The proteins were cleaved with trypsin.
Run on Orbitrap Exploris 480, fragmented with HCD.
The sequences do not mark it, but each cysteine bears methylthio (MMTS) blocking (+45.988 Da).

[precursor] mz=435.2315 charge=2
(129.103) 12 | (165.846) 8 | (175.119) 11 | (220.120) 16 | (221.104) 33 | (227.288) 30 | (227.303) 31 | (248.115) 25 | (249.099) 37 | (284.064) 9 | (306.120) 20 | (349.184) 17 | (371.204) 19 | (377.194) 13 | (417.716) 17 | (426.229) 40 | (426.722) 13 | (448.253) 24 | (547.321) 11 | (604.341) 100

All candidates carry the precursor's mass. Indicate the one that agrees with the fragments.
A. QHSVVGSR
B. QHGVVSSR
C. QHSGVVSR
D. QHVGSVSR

Chosen: B (QHGVVSSR). Compare the matched b and y ions: 3 for A, 6 for B, 3 for C and 4 for D.

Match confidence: 99%
Peak labels: 175.119 y1, 248.115 b2-H2O, 249.099 b2-NH3, 306.120 b3-NH3, 349.184 y3, 371.204 y7++, 426.229 prec-H2O++, 426.722 prec-NH3++, 448.253 y4, 547.321 y5, 604.341 y6